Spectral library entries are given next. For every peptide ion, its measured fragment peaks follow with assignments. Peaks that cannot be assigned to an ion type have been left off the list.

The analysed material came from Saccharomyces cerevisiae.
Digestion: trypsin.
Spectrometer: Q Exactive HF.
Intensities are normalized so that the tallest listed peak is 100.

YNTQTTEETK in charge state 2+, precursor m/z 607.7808
84.045	17	E-H2O immonium
84.081	46	K-NH3 immonium
87.055	9	N immonium
101.071	13	Q immonium
102.055	13	E immonium
129.102	47	y1-H2O
130.087	15	y1-NH3
136.076	100	Y immonium
147.113	31	y1
248.160	21	y2
250.119	7	a2
261.087	13	b2-NH3
278.113	20	b2
359.193	7	y3-H2O
377.202	6	y3
460.221	6	y8-H2O++
506.245	7	y4
708.343	24	y6
818.383	3	y7-H2O
819.368	8	y7-NH3
836.393	6	y7
937.446	13	y8
Chance of being right: 99%